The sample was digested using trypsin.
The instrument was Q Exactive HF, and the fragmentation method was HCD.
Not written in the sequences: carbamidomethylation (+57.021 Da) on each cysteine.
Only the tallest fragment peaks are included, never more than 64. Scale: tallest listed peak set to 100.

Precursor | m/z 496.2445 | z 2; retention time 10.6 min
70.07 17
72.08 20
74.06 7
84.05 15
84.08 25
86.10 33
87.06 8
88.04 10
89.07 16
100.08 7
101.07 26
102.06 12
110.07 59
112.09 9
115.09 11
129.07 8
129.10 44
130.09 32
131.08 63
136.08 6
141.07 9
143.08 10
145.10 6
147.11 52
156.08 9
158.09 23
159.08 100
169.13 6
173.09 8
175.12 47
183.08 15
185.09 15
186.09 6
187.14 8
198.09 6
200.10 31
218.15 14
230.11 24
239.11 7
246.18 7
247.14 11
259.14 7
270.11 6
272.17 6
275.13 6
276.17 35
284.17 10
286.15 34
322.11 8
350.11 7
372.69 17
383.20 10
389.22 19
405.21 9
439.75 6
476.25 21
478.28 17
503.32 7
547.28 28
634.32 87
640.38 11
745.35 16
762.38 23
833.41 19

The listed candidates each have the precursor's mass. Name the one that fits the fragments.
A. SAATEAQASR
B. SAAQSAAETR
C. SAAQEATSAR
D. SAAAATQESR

SAAQSAAETR, option B. Ion matches (b and y): 5 for A, 10 for B, 6 for C and 5 for D.

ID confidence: 0.99
Assignments: 74.06 [imm. T], 84.05 [imm. E-H2O], 101.07 [imm. Q], 102.06 [imm. E], 112.09 [imm. R-NH3], 115.09 [int AA-CO], 131.08 [a2], 141.07 [b2-H2O], 143.08 [int AA], 158.09 [y1-NH3], 159.08 [b2], 175.12 [y1], 200.10 [int AQ], 230.11 [b3], 259.14 [y2-NH3], 276.17 [y2], 372.69 [y7-H2O++], 405.21 [y3], 476.25 [y4], 547.28 [y5], 634.32 [y6], 745.35 [y7-NH3], 762.38 [y7], 833.41 [y8]